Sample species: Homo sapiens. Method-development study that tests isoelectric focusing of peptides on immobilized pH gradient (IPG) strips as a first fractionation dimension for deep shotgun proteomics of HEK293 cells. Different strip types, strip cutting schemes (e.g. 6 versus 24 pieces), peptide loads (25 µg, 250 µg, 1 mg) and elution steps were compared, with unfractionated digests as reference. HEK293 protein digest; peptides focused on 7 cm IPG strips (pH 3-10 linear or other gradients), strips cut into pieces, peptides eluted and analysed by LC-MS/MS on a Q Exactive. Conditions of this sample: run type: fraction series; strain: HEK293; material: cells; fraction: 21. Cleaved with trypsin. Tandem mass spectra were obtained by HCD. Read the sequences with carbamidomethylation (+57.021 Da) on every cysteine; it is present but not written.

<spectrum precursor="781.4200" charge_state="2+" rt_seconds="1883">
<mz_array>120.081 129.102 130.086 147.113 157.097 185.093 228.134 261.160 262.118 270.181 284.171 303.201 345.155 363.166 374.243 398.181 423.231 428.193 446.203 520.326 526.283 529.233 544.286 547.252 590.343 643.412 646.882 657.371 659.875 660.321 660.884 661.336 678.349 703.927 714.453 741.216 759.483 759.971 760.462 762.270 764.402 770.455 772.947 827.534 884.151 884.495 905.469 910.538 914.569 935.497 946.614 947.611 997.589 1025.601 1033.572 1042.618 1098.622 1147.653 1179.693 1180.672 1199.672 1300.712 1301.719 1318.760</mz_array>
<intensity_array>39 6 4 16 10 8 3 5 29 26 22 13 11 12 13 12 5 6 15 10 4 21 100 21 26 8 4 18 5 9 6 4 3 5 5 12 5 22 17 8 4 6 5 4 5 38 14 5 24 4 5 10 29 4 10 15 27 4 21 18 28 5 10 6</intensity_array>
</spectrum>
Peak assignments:
147.11 → y1
284.17 → y2
544.29 → y4
657.37 → y5
770.46 → y6
884.50 → y7
997.59 → y8
1098.62 → y9
1199.67 → y10
1300.71 → y11
262.12 → b2
363.17 → b3
678.35 → b6
905.47 → b8
129.10 → y1-H2O
130.09 → y1-NH3
345.16 → b3-H2O
446.20 → b4-H2O
547.25 → b5-H2O
228.13 → int. LN
398.18 → int. PYH
120.08 → immonium F
Suggested sequence: [Carbamyl]-AFTTTLNLLPYHK
Posterior probability: 0.99
Formula: C73H112N18O20
Calculated mass: 1560.8300 Da
Protein: Nardilysin (NRDC, O43847)
Residues: 1136-1148
Taxon: Homo sapiens
Observed mass: 1560.825 Da